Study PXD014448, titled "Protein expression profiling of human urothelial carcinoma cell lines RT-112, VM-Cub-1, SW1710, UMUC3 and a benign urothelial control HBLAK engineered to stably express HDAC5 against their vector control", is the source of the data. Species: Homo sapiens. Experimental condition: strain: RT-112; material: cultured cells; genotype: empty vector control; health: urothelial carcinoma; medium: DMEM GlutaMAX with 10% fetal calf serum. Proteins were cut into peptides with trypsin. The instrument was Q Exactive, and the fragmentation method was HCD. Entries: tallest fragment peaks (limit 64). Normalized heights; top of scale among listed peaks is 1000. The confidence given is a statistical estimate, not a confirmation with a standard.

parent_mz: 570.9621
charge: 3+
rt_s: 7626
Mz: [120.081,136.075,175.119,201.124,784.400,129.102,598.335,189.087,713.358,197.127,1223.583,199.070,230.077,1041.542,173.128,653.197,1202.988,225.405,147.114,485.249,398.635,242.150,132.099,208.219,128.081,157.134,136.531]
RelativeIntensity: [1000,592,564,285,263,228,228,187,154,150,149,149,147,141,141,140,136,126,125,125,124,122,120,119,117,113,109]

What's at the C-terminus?
Arginine, i.e. R.

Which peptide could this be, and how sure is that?
1) DNVDLLGSLADLYFR (very high, 99%)

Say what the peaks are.
120.081 (F immonium) | 136.075 (Y immonium) | 175.119 (y1) | 201.124 (int SL) | 784.400 (y6) | 598.335 (y4) | 713.358 (y5) | 230.077 (b2) | 1041.542 (y9) | 173.128 (int SL-CO) | 485.249 (y3)

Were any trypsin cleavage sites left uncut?
No missed sites.